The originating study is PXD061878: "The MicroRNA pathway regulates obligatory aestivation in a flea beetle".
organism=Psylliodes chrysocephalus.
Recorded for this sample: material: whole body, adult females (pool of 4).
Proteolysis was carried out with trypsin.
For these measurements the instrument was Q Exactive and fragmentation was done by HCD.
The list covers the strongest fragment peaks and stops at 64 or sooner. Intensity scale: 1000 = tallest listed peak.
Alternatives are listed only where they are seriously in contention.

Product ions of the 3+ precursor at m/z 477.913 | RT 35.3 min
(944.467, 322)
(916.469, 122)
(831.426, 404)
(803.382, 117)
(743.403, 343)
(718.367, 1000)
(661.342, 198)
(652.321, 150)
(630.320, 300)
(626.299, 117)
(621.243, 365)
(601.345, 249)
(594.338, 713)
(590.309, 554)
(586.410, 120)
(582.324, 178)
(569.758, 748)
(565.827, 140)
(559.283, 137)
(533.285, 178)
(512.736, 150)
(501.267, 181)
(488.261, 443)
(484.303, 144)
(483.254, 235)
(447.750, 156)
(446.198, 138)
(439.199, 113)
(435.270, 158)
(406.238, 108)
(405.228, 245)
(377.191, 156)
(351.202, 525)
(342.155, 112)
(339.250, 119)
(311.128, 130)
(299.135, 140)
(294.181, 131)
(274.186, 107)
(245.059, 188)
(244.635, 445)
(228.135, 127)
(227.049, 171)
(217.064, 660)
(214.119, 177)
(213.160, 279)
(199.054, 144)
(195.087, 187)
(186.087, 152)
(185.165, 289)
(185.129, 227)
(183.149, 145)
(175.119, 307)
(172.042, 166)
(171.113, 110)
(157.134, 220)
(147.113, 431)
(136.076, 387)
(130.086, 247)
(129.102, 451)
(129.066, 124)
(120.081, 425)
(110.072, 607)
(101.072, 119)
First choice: C(pyrocam)TGYRPILHGFK
ID confidence: medium, 75%
Precursor neutral mass: 1430.717 Da
Fragment assignments: Imm-H at 110.072, Imm-F at 120.081, y1-H2O at 129.102, y1-NH3 at 130.086, Imm-Y at 136.076, y1 at 147.113, internal-HG at 195.087, a2 at 217.064, b2-H2O at 227.049, y4^2+ at 244.635, b2 at 245.059, y2 at 294.181, b5^2+ at 311.128, internal-HGF at 342.155, y3 at 351.202, internal-GYR at 377.191, y4 at 488.261, y9^2+ at 565.827, y10^2+ at 594.338, y5 at 601.345, b5 at 621.243, a8 at 916.469, b8 at 944.467